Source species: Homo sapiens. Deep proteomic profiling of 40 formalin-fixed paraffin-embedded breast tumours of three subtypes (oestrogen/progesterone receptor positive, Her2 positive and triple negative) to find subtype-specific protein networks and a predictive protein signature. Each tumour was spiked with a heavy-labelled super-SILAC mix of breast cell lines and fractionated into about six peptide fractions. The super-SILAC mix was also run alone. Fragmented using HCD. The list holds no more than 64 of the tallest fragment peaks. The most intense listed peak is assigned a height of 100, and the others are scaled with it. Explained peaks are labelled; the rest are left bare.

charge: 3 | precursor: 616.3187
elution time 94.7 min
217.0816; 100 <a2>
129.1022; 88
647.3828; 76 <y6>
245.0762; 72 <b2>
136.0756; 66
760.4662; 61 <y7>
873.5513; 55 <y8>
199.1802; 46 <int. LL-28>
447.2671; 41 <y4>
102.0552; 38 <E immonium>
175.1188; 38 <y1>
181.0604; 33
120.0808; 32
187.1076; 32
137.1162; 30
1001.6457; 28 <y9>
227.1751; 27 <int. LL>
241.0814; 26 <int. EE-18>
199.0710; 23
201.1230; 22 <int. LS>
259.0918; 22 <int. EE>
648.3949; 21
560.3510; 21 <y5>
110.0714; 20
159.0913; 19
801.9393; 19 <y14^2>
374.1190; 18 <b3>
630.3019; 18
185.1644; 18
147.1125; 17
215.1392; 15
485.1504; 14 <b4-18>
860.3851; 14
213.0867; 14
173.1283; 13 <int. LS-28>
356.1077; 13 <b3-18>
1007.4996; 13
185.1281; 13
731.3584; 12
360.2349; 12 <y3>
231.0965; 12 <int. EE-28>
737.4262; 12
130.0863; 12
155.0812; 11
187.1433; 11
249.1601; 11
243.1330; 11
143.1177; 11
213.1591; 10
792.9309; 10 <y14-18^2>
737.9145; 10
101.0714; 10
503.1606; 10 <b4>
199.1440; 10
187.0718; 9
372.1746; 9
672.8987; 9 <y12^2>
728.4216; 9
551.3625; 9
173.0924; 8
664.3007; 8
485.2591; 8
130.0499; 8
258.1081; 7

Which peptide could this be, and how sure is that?
DEEEEDVKLLSISGKR (0.99)

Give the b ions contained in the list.
b2, b3 and b4.

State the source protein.
Nucleophosmin (NPM1, P06748), residues 127 to 142.

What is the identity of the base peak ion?
m/z 217.0816 is identified as a2, representing the first 2 residues (DE), charge 1+, minus CO.